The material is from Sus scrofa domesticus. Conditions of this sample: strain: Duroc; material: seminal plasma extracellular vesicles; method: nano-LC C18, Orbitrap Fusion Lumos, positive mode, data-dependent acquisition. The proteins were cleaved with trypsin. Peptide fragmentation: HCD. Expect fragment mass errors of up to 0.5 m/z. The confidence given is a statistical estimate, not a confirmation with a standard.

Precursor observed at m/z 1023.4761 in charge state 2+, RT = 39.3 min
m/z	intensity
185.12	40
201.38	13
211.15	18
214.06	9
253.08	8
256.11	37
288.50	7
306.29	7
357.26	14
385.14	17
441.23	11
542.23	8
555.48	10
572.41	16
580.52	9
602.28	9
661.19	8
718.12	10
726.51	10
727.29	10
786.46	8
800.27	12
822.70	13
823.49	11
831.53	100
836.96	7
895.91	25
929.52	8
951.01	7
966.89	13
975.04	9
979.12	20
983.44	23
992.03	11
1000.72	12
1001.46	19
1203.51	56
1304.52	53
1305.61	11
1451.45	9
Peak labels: 306.29 is y2 +RM; 572.41 is y4 +EH; 983.44 is y7 +C[Carbamidomethyl]NH; 1203.51 is y9 +GY; 602.28 is y9 2+; 1304.52 is y10 +T; 1451.45 is y11 +F; 726.51 is y11 2+; 831.53 is y13 2+ +PL; 895.91 is y14 2+ +E; 966.89 is y16 2+ +AA; 185.12 is b2 +IA; 256.11 is b3 +A; 385.14 is b4 +E; 357.26 is a4; 1305.61 is y10 isotope
Rank 1: IAAEPLFTGYC[Carbamidomethyl]NHEHRM
Confidence: confident
Modified residues: carbamidomethylation on C11 | Chemical formula: C89H132N26O26S2 | Monoisotopic mass: 2044.9248 Da | Share of listed intensity explained: 63% | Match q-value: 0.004 | Residues the ladder does not order: P5-L6, G9-Y10, C11-H13, E14-H15, R16-M17